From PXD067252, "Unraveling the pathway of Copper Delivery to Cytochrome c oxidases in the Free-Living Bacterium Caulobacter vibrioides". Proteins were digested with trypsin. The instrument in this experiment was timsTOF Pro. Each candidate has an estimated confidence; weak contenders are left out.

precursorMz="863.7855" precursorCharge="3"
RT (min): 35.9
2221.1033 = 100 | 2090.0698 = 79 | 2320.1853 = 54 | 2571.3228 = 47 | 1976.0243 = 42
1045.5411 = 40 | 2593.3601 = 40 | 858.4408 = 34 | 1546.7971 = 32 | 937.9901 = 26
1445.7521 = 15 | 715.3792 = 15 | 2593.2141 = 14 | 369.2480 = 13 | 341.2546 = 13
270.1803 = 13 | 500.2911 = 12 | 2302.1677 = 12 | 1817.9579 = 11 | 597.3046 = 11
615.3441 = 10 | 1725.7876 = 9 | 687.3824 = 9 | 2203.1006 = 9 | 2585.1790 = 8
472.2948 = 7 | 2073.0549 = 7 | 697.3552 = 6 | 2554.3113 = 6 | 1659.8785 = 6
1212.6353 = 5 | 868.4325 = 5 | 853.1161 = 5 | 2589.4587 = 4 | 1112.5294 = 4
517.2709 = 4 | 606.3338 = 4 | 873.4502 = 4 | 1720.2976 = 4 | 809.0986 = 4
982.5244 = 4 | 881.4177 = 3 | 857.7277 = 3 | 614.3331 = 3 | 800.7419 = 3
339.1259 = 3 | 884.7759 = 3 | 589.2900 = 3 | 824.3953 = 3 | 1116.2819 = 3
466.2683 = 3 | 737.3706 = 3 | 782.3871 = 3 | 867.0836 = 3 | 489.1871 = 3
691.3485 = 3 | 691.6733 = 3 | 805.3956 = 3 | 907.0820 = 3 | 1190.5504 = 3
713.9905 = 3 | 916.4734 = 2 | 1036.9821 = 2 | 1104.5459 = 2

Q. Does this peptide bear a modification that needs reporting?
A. No, none to report.

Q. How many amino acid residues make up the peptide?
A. It contains 26 residues.

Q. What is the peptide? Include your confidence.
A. VGLVMNTGTGLTPHPEVQAAVNNAAK (secure, 99%)

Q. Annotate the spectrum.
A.
* 270.1803 = b3
* 341.2546 = a4
* 369.2480 = b4
* 472.2948 = a5
* 500.2911 = b5
* 517.2709 = y5
* 597.3046 = b6-NH3
* 606.3338 = y12 2+
* 614.3331 = b6
* 687.3824 = y7
* 715.3792 = b7
* 873.4502 = b9
* 916.4734 = b18 2+
* 937.9901 = y19 2+
* 1045.5411 = y21 2+
* 1445.7521 = y14
* 1546.7971 = y15
* 1659.8785 = y16
* 1817.9579 = y18
* 1976.0243 = y20
* 2073.0549 = b21
* 2090.0698 = y21
* 2203.1006 = y22-H2O
* 2221.1033 = y22
* 2302.1677 = y23-H2O
* 2320.1853 = y23

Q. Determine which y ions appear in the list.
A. y5, y7, y12, y14, y15, y16, y18, y19, y20, y21, y22 and y23.

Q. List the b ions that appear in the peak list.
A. b3, b4, b5, b6, b7, b9, b18 and b21.